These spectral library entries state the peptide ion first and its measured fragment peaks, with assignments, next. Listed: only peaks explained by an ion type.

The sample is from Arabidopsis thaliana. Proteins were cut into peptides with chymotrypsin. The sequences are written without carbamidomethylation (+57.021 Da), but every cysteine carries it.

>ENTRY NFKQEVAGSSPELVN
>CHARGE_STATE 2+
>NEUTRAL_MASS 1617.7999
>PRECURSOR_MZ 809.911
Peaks
[232.131,54] <y2>
[234.124,41] <a2>
[262.118,46] <b2>
[314.134,43] <internal-SPE>
[340.187,159] <internal-PEL>
[439.255,77] <internal-PELV>
[485.271,41] <internal-KQEV>
[501.244,62] <b4-NH3>
[515.753,42] <b10-H2O++>
[516.252,48] <b10-H2O++ isotope>
[518.274,49] <b4>
[564.284,63] <b11-H2O++>
[571.310,427] <y5>
[628.800,83] <b12-H2O++>
[647.316,233] <b5>
[658.336,173] <y6>
[670.340,156] <y13-H2O++>
[718.385,107] <a6>
[746.382,424] <b6>
[800.899,56] <prec-H2O++>
[801.397,153] <prec-NH3++>
[817.421,292] <b7>
[873.435,287] <y9>
[943.460,78] <b9-H2O>
[961.475,163] <b9>
[972.499,73] <y10>
[1030.495,143] <b10-H2O>
[1048.506,391] <b10>
[1145.568,71] <b11>
[1246.609,116] <a12>
[1257.585,148] <b12-NH3>
[1274.604,924] <b12>
[1359.692,317] <a13>
[1369.669,252] <b13-H2O>
[1387.689,1000] <b13>
[1458.762,215] <a14>
[1468.739,216] <b14-H2O>
[1486.756,513] <b14>
[1618.811,450] <prec>
Posterior probability: 0.99

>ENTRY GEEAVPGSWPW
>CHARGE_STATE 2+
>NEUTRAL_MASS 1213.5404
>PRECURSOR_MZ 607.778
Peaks
[302.148,178] <y2>
[316.116,142] <b3>
[330.128,44] <internal-EEA>
[387.154,292] <b4>
[428.195,277] <internal-PGSW>
[486.221,54] <b5>
[583.278,30] <b6>
[599.265,22] <prec-NH3++>
[699.331,31] <a8>
[727.338,51] <b8>
[729.336,1000] <y6>
[828.403,105] <y7>
Posterior probability: 0.99

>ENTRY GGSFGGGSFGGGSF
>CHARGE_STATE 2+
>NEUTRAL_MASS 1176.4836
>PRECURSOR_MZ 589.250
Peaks
[378.178,303] <a5>
[388.161,937] <b5-H2O>
[406.171,1000] <b5>
[445.186,165] <b6-H2O>
[463.198,320] <b6>
[492.220,175] <a7>
[502.206,596] <b7-H2O>
[520.215,490] <b7>
[553.241,257] <y6-H2O>
[571.254,449] <y6>
[607.250,350] <b8>
[697.299,338] <y8-H2O>
[715.307,292] <y8>
[726.318,218] <a9>
[736.307,680] <b9-H2O>
[754.315,374] <b9>
[793.326,391] <b10-H2O>
[811.337,704] <b10>
[829.346,448] <y10>
[907.376,416] <b12-H2O>
[925.364,450] <b12>
[976.406,268] <y11>
[994.405,342] <b13-H2O>
[1012.416,251] <b13>
Posterior probability: 0.99